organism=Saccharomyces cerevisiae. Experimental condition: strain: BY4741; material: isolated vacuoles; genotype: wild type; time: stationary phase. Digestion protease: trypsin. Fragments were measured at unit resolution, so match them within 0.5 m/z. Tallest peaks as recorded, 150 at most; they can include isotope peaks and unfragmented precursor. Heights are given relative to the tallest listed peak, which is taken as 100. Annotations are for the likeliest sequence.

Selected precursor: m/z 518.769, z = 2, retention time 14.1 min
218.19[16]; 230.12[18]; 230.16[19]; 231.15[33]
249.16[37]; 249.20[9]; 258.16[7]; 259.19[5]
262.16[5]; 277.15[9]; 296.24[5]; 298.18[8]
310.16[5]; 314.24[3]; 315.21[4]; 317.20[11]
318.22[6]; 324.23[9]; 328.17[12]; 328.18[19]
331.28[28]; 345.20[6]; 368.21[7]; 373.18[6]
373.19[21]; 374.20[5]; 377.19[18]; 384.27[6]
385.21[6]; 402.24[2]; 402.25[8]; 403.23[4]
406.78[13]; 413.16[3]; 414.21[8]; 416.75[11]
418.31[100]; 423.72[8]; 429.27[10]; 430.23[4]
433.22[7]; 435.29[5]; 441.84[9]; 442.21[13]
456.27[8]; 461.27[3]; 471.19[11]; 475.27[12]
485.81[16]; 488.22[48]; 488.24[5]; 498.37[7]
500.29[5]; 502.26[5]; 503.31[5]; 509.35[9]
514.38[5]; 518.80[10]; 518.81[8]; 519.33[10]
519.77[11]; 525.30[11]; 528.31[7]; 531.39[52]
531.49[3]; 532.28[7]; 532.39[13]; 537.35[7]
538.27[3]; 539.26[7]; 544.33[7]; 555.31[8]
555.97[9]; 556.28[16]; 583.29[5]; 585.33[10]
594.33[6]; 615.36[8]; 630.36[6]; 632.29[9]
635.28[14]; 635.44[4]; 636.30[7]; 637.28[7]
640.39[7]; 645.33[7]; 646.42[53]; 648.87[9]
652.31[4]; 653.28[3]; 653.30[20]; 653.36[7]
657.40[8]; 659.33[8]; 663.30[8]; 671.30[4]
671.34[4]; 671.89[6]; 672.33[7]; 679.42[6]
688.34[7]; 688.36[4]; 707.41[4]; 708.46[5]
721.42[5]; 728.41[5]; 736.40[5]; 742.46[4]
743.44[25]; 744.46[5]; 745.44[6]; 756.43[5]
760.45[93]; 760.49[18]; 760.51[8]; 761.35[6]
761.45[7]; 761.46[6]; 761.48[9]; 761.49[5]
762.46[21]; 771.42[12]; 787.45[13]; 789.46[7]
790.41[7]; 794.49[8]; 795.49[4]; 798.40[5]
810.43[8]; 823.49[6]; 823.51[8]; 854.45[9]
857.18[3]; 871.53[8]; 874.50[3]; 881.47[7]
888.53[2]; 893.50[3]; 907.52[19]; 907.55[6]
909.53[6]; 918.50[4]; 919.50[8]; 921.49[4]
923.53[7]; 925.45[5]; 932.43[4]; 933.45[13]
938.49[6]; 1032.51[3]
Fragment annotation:
- 218.19: y2 +AK
- 331.28: y3 +I
- 418.31: y4 +S
- 531.39: y5 +I
- 646.42: y6 +D
- 760.45: y7 +N
- 907.52: y8 +F
- 277.15: b2 +EF
- 314.24: y3-NH3
- 514.38: y5-NH3
- 742.46: y7-H2O
- 743.44: y7-NH3
- 373.19: b3-H2O
- 488.22: b4-H2O
- 688.34: b6-H2O
- 249.16: a2
- 744.46: y7-NH3 iso1
Proposed peptides: {"EFNDISIAK": "99%"}
Cleavages seen: 7 of 8; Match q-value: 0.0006; From protein: Tricalbin-1 (TCB1, Q12466); Residues: 416-424; Species: Saccharomyces cerevisiae; Measured neutral mass: 1035.523 Da; Specificity: one end was not made by the enzyme